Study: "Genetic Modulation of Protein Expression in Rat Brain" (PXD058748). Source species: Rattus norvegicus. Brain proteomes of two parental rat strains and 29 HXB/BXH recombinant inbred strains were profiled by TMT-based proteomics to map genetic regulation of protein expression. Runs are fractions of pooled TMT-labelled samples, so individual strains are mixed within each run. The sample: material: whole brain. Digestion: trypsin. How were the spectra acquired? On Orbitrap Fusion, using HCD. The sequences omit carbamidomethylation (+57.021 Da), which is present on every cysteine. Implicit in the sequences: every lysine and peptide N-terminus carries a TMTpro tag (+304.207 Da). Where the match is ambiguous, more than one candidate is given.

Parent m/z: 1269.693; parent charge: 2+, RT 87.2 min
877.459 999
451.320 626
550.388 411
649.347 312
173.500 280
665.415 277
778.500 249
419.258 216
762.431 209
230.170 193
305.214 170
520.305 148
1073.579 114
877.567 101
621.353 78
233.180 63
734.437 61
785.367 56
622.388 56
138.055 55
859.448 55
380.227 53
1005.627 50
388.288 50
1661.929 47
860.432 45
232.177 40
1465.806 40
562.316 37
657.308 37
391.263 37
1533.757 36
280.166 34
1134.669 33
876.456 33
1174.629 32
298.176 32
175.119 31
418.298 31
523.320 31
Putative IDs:
1) NTELDPVTTEEQVLDVK, almost certain
Modified residues: only the fixed ones
Calculated monoisotopic mass: 2537.3722 Da
Intensity explained: 82%
Backbone bonds with an ion: 14 of 16
Protein match: Mitofusin-2 (Mfn2, Q8R500)
Position in protein: 63-79
Precursor neutral mass: 2537.371 Da
Stretches of unproven order: P6-V7, T9-E10
Explained peaks:
280.166,int PVT-18
298.176,int PVT
305.214,cleaved tag
391.263,a1
419.258,b1
451.320,y1
520.305,b2
550.388,y2
621.353,a3
649.347,b3
657.308,int PVTTEE
665.415,y3
734.437,a4
762.431,b4
778.500,y4
859.448,b5-18
860.432,b5-17
877.459,b5
877.567,y5
1005.627,y6
1073.579,b7
1134.669,y7
1174.629,b8
1465.806,y10
1533.757,b11
1661.929,y12